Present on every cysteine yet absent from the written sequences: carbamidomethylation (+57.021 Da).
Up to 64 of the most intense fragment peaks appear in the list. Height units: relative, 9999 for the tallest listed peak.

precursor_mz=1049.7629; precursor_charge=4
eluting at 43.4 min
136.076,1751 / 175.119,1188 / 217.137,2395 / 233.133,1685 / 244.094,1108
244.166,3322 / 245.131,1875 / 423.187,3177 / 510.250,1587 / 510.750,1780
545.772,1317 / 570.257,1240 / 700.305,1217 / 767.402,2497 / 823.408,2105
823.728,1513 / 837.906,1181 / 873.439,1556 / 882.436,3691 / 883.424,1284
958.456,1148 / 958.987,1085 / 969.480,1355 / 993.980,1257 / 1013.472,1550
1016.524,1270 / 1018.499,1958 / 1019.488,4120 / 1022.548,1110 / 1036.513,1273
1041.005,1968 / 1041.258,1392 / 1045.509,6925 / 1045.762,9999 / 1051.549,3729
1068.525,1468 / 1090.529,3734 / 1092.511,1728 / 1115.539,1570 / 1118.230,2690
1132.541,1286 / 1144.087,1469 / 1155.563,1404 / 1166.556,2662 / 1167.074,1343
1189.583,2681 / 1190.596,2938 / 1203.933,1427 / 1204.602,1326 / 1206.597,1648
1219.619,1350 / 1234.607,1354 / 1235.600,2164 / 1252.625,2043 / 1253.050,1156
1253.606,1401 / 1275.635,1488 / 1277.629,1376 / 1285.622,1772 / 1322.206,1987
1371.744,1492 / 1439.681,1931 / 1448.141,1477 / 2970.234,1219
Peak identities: 175.119 -> y1+ +R, 767.402 -> y7+, 882.436 -> y8+ +D, 1019.488 -> y9+ +H, 510.250 -> y9++, 1090.529 -> y10+ +A, 545.772 -> y10++, 1189.583 -> y11+ +V, 837.906 -> y15++, 1115.539 -> y20++, 1234.607 -> y22++ +HT, 823.408 -> y22+++, 1252.625 -> y32+++, 1275.635 -> y23-NH3++, 423.187 -> b4-H2O+, 570.257 -> b5-H2O+, 1132.541 -> b19-NH3++, 1045.509 -> p-NH3++++, 136.076 -> Imm-Y, 510.750 -> y9++ isotope, 1045.762 -> p-NH3++++ isotope, 1190.596 -> y11+ isotope
Putative peptide: EPVDFEQWIEKDLVHTEGQLQNEEIVAHDGSATYLR
Posterior probability: 90%
PTMs: none | Molecular formula: C185H279N49O63 | Bond coverage: 10 of 35 | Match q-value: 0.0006 | Protein match: Intraflagellar transport protein 25 homolog (IFT25, Q9Y547) | Species: Homo sapiens | Measured neutral mass: 4195.022 Da | Order not shown by the fragments: E1-D4, F5-V14, H15-T16, E17-Q21, N22-I25, G30-L35

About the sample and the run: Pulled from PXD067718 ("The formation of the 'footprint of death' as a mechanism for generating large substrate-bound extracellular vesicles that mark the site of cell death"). The sample was prepared from Homo sapiens. Experimental condition: strain: A431; treatment: BH3-mimetic cocktail (ABT-737 plus S63845); dose: 2.5 µM ABT-737, 0.5 µM S63845. The protease here was trypsin. Run on Orbitrap Eclipse, fragmented with HCD.